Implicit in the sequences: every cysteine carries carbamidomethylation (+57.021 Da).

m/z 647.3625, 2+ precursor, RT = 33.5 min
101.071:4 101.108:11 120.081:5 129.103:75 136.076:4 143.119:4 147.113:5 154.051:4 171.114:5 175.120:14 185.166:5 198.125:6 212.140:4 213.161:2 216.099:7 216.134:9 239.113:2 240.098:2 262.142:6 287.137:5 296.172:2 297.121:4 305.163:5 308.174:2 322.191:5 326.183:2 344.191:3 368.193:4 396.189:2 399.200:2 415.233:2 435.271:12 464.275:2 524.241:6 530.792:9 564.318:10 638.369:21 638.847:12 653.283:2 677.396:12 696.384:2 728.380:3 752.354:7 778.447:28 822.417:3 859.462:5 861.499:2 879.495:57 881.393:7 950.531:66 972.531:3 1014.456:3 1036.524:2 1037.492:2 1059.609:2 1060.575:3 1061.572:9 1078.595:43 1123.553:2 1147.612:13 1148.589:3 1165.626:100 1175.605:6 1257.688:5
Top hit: KSQATTLEIFR
Match confidence: almost certain, 99%
Modifications: none | Elemental formula: C57H96N16O18 | Bond coverage: 10 of 10 | Protein's organism: Sordaria macrospora | Measured neutral mass: 1292.710 Da
Assignments:
mz,ion
101.071,Q immonium
101.108,a1
120.081,F immonium
175.120,y1
198.125,b2-H2O
216.099,int. SQ
216.134,b2
287.137,int. SQA
305.163,y2-NH3
322.191,y2
326.183,b3-H2O
344.191,b3
415.233,b4
435.271,y3
530.792,y9-H2O(2+)
564.318,y4
638.369,prec-H2O(2+)
638.847,prec-NH3(2+)
677.396,y5
778.447,y6
859.462,b8
861.499,y7-H2O
879.495,y7
950.531,y8
972.531,b9
1060.575,y9-H2O
1061.572,y9-NH3
1078.595,y9
1147.612,y10-H2O
1148.589,y10-NH3
1165.626,y10

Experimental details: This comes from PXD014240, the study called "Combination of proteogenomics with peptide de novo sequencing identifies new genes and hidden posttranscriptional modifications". The sample analysed here came from Sordaria macrospora. Sample details: strain: R19027 (wild type); genotype: wild type; genome: PRJNA391581; material: mycelium; time: 7 days; medium: BMM liquid medium; method: trypsin digestion, pH 8. The sample was digested using trypsin.